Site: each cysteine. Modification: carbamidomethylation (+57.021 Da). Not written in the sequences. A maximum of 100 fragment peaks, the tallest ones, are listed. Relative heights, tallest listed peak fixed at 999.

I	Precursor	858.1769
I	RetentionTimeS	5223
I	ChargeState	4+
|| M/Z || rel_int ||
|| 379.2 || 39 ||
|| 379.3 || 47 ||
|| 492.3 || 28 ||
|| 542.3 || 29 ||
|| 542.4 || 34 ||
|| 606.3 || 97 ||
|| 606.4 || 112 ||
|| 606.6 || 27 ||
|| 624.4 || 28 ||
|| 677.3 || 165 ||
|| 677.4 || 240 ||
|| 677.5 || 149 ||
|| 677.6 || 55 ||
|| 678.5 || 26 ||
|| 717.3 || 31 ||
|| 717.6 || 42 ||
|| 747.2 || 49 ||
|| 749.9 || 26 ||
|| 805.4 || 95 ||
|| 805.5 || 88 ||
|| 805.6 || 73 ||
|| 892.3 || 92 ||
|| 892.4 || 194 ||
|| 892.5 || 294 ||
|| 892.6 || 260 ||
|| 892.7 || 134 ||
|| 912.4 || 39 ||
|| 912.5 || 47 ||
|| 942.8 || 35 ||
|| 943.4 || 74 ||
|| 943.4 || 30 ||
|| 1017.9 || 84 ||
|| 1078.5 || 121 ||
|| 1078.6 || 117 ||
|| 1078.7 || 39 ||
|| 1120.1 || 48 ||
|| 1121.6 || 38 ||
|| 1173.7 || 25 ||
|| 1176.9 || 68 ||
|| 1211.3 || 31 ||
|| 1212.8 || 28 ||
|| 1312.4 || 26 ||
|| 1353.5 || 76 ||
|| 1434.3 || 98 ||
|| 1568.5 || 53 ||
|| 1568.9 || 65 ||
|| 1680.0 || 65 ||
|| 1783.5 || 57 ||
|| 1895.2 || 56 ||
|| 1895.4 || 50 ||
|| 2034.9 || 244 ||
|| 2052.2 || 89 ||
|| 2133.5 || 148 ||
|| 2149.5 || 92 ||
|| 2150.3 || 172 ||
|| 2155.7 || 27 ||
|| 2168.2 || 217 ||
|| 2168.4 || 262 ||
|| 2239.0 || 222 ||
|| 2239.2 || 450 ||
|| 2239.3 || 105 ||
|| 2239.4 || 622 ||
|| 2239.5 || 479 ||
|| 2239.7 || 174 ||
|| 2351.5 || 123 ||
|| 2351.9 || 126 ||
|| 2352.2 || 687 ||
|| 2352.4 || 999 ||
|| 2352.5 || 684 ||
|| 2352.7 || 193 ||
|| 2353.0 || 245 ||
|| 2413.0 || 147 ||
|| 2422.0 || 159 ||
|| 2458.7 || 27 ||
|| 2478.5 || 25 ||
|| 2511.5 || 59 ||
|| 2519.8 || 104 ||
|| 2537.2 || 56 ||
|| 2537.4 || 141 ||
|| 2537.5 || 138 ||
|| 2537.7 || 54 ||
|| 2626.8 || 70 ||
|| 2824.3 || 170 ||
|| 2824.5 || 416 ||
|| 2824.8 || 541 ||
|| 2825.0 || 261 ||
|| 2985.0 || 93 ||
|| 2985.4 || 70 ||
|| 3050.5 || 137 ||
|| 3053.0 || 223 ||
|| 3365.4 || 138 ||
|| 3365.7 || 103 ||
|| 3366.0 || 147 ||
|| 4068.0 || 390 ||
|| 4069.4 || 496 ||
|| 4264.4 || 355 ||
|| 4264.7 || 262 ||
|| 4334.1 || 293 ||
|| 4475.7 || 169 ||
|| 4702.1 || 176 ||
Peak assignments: y3 = 379.3; y4 = 492.3; y5 = 606.4; y6 = 677.4; y7 = 805.4; y8 = 892.5; y9 = 1078.5; b18 = 1895.2; b21 = 2168.4; b22 = 2239.4; b22(2+) = 1120.1; b22(3+) = 747.2; b23 = 2352.4; b23(2+) = 1176.9; b27 = 2824.8; b29(3+) = 1017.9; b11-NH3 = 1212.8; b15-NH3 = 1568.9; b20-NH3 = 2052.2; b21-H2O = 2150.3
Suggested sequence: LNVKPESVQAYVAGEHGDSSVAIWSQANIM(+15.99)GR, 0.90
Formula: C148H233N43O49S
Calculated monoisotopic mass: 3428.6783 Da
Bond coverage: 10 of 31
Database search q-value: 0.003
Source protein: L-lactate dehydrogenase (ldh, P62054)
Observed mass: 3428.678 Da
Residues whose order the peaks leave open: L1-D18, S19-V21, M30-R32

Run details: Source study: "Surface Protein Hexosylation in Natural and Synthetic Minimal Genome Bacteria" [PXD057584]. The study covers Mycoplasmoides genitalium G37 and Mycoplasma mycoides subsp. capri str. GM12. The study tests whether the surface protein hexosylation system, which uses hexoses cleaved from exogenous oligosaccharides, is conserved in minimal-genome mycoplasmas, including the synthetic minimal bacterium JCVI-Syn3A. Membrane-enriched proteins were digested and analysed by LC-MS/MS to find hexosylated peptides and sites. Sample conditions: strain: JCVI-Syn3A; material: membrane-enriched cell fraction; genotype: synthetic minimal genome; medium: SP4 medium with 3 mg/mL maltose; time: stationary phase; extract: trypsin/Lys-C digest, C18 cleanup. Digestion protease: trypsin. Measurements were performed with LTQ Orbitrap Velos Pro as the instrument. Fragment tolerance: 0.5 m/z.